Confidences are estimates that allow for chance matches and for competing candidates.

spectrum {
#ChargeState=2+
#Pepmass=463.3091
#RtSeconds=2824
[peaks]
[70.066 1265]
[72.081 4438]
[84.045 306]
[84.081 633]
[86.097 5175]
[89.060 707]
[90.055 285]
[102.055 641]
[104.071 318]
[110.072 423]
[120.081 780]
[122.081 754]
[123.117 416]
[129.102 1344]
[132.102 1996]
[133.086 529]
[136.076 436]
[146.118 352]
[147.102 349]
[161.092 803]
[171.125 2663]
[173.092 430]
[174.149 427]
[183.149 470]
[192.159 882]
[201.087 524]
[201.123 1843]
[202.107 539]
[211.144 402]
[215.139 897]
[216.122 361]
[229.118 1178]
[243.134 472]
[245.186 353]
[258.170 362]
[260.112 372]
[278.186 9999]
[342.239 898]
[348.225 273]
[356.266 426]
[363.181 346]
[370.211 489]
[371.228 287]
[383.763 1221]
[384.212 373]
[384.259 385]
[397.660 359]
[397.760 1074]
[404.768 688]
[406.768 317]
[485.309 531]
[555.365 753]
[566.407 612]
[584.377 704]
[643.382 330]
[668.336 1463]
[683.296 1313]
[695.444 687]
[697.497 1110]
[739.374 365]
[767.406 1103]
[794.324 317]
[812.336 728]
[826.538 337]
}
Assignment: VEKKVPLL
Estimated probability: 99%
Mods: none
Error: +3.1 ppm
Intensity explained: 38%
Cleavages seen: 6 of 7
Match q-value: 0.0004
Protein match: Squalene synthase (FDFT1, P37268)
Taxon: Homo sapiens
Observed mass: 924.604 Da
Peak identities:
| m/z | ion |
|---|---|
| 70.066 | Imm-P |
| 72.081 | Imm-V |
| 84.045 | Imm-E-H2O |
| 84.081 | Imm-K-NH3 |
| 86.097 | Imm-L/I |
| 102.055 | Imm-E |
| 132.102 | y1 |
| 201.123 | a2 |
| 229.118 | b2 |
| 245.186 | y2 |
| 342.239 | y3 |
| 356.266 | internal KKV |
| 397.760 | b7(2+) |
| 404.768 | y7-H2O(2+) |
| 485.309 | b4 |
| 584.377 | b5 |
| 697.497 | y6 |
| 826.538 | y7 |

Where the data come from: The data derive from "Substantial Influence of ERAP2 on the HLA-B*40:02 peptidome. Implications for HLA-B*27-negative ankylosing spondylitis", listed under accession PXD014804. Biological source: Homo sapiens. Experimental condition: strain: HMy2.C1R transfected with HLA-B*40:02; material: B lymphoblastoid cells; extract: HLA class I-bound peptides (W6/32 immunoaffinity, acid elution). Peptides analyzed as is, no protease digest. Mass spectrometer Q Exactive, fragmentation HCD.